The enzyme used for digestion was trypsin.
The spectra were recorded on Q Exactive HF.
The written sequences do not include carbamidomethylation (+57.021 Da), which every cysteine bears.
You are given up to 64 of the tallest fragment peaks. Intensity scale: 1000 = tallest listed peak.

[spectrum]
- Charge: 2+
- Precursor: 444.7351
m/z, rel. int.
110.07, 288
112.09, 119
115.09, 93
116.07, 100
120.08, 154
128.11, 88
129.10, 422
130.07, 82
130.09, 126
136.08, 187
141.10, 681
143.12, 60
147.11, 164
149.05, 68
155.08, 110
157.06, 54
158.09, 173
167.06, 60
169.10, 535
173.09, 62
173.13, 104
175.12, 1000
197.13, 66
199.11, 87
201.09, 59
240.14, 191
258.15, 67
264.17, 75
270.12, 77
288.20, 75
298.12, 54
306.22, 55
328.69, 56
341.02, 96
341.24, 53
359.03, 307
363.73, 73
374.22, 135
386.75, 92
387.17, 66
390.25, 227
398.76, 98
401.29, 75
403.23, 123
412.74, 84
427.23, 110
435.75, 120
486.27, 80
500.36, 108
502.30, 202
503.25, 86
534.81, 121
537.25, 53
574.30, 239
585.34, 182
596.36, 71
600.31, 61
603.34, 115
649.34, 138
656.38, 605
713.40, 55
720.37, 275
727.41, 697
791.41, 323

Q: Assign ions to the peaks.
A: 175.12: y1 | 403.23: y3 | 502.30: y4 | 649.34: y5 | 720.37: y6 | 791.41: y7 | 169.10: b2 | 240.14: b3 | 158.09: y1-17 | 585.34: y5-64 | 656.38: y6-64 | 727.41: y7-64 | 141.10: a2 | 412.74: precursor-64(2+) | 112.09: imm. R-17

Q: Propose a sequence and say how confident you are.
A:
  PAAM[Oxidation]VLDR, probability 99%

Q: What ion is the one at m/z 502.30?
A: Ion y4 is the peak at m/z 502.30: the last 4 residues (VLDR), charge 1+.

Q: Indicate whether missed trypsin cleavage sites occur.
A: None.

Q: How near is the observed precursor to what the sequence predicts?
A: The error is +2.4 ppm relative to the theoretical m/z of 444.7340.

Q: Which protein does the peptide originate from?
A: Netrin-4 (NTN4, Q9HB63), residues 139 to 146.